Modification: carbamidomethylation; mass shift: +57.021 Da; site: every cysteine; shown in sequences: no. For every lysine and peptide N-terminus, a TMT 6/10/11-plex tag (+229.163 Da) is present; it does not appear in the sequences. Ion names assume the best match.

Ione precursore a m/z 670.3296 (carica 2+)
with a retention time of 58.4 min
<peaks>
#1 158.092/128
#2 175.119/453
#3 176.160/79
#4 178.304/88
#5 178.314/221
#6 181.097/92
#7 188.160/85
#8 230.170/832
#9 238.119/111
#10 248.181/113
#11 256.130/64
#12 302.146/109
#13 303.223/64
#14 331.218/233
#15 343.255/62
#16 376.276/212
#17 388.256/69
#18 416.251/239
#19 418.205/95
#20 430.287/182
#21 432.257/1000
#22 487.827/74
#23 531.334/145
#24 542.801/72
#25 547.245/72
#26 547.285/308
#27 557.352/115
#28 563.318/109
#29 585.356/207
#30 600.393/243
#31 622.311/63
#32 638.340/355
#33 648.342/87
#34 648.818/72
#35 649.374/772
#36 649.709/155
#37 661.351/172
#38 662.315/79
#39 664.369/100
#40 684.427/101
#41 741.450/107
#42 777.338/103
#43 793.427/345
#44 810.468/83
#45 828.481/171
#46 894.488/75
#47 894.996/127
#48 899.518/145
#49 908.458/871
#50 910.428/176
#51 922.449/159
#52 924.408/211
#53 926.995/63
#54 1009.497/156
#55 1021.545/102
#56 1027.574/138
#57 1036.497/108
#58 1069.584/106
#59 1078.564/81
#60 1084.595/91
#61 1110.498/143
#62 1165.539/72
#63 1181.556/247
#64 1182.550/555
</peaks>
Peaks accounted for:
230.170 → whole tag
175.119 → y1
416.251 → b1
924.408 → y7
922.449 → b5
158.092 → y1-17
563.318 → b2
1036.497 → b6
777.338 → y6
664.369 → b3
418.205 → y3
1165.539 → b7
547.245 → y4
388.256 → a1
Hits: {"WFTEENER": "99%"}
Modifications: only the fixed ones
Monoisotopic mass: 1338.6407 Da
Bond coverage: 7 of 7
Measured neutral mass: 1338.645 Da
Likely also present: TVTFDDLGSR (2+), giving b2 430.287, y4 432.257, b3 531.334, y5 547.285, y6 662.315, b5 793.427, b6 908.458, y8 910.428, y9 1009.497, b7 1021.545, b8 1078.564

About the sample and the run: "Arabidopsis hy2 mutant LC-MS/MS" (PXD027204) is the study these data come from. Sample species: Arabidopsis thaliana. Conditions of this sample: strain: Col-4; material: seedlings; genotype: wild type; medium: half-strength Murashige and Skoog, 1% sucrose, agar; fraction: 5. Digestion was done with trypsin. Spectra were recorded on Orbitrap Fusion Lumos using HCD fragmentation.